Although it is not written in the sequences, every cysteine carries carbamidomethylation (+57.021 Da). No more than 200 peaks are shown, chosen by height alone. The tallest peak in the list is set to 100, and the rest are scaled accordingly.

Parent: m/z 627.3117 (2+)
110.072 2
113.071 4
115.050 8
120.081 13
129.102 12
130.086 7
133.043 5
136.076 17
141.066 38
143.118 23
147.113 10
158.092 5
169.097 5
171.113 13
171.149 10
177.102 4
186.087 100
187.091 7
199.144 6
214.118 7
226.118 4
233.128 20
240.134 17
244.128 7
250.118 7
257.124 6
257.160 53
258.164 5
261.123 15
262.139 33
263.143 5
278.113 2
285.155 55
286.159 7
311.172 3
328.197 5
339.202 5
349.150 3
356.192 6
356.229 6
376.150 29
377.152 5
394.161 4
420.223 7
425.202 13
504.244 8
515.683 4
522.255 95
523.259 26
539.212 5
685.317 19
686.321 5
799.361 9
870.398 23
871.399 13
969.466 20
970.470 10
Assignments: y(1) (147.113), y(2) (262.139), y(3) (425.202), y(4) (522.255), y(5) (685.317), y(6) (799.361), y(7) (870.398), y(8) (969.466), b(2) (115.050), b(3) (186.087), b(4) (285.155), y(1)-H2O (129.102), y(1)-NH3 (130.086), y(2)-H2O (244.128), y(4)-H2O (504.244), a(3) (158.092), a(4) (257.160), internal AV-CO (143.118), internal AV (171.113), internal VV-CO (171.149), internal VV (199.144), internal YP-CO (233.128), internal NY-CO (250.118), internal YP (261.123), internal NY (278.113), internal ANY (349.150), internal PYD (376.150), internal YPYD (539.212), Imm-Y (136.076), b(3) iso1 (187.091), a(4) iso1 (258.164), y(2) iso1 (263.143), b(4) iso1 (286.159), internal PYD iso1 (377.152), y(4) iso1 (523.259), y(5) iso1 (686.321), y(7) iso1 (871.399), y(8) iso1 (970.470)
Candidates, best first:
- GGAVVANYPYDK, near certain, 99%
Formula: C57H84N14O18; Theoretical neutral mass: 1252.6088 Da; Precursor error: +0.0 ppm; Share of listed intensity explained: 83%; Bond coverage: 10 of 11; Protein match: Carboxypeptidase N catalytic chain (Cpn1, Q9JJN5); Observed mass: 1252.609 Da; Cleavage: one end was not made by the enzyme; Order not shown by the fragments: none

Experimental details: The sample analysed here came from Mus musculus. Experimental condition: strain: CD1; material: plasma; extract: heparin-bound fraction; health: normal pancreas. Digestion: trypsin. The measurements were made on Q Exactive.